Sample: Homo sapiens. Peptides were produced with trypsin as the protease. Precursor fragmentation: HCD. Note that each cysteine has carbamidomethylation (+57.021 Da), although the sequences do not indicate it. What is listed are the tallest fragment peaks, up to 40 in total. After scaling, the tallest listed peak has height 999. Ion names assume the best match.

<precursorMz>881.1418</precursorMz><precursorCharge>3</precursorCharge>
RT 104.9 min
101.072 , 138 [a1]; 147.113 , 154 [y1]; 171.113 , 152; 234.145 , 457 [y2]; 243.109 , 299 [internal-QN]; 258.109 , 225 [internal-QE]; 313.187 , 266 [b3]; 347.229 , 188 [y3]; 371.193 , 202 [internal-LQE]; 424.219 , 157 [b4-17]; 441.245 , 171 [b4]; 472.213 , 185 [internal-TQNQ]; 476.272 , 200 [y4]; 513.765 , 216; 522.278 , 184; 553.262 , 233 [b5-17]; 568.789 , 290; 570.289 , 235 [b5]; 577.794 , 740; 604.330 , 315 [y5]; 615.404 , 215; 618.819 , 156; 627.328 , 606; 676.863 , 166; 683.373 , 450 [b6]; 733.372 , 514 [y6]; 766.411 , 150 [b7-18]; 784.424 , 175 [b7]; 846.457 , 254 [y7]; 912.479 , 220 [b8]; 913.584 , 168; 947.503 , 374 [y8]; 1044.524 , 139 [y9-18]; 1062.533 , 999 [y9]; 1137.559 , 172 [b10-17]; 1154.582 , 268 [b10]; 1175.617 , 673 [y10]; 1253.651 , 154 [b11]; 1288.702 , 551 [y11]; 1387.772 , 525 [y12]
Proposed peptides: {"QALQELTQNQVVLLDTLEQEISK isolated at M+1": 0.90}
Molecular formula: C114H194N30O41
Calculated mass: 2639.4018 Da
Matched intensity: 76%
Backbone bonds with an ion: 19 of 22
From protein: Biogenesis of lysosome-related organelles complex 1 subunit 6 (BLOC1S6, Q9UL45)
Taxon: Homo sapiens
Observed mass: 2640.404 Da (M+1 peak)
Stretches of unproven order: Q1-L3, N9-Q10